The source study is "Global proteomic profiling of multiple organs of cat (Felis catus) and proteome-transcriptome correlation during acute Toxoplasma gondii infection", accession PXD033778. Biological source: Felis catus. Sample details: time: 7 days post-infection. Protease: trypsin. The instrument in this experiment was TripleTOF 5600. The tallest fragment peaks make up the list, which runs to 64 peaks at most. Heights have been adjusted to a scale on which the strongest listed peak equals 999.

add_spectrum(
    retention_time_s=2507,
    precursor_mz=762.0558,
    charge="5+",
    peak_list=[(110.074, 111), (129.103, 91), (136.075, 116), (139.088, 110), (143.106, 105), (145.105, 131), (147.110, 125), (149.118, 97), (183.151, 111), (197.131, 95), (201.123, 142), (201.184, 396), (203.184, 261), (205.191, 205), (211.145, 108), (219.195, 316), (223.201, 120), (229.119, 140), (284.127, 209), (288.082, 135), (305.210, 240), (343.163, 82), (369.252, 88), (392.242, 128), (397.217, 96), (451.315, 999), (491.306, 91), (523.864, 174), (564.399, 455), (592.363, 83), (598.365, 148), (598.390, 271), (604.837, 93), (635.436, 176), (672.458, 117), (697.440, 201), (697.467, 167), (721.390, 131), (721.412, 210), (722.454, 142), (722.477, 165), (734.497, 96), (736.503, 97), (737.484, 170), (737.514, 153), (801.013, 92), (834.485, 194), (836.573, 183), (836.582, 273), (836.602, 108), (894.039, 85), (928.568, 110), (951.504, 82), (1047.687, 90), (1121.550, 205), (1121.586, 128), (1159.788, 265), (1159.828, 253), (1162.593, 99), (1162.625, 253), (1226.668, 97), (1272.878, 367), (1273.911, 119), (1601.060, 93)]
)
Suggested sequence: [iTRAQ8plex]-K[iTRAQ8plex]VPILLAQEGESLQQLNDSSVIISALK[iTRAQ8plex]
Match probability: 0.99
Lower-ranked matches: none close
Modifications: an iTRAQ 8-plex tag on the N-terminus, an iTRAQ 8-plex tag on K1 and an iTRAQ 8-plex tag on K27; Mass error: +2.5 ppm; Share of listed intensity explained: 36%; Backbone bonds with an ion: 14 of 26; Protein match: Prostaglandin E synthase 2 (PTGES2, A0ABI7YMH3); Protein positions: 170-196; Species: Felis catus; Neutral mass: 3805.243 Da; Order not fixed by the main ion series: P3-I4, G10-E11, S12-S20, V21-I23
Fragment ions: [(305.210, "tag ion"), (369.252, "b1^2"), (451.315, "y1"), (523.864, "b4^2"), (564.399, "y2"), (635.436, "y3"), (672.458, "b7^2"), (722.477, "y4"), (736.503, "b8^2"), (737.514, "b1"), (801.013, "b9^2"), (836.582, "b2"), (894.039, "b11^2"), (928.568, "b12-H2O^2"), (1047.687, "y7"), (1159.788, "b5"), (1272.878, "b6")]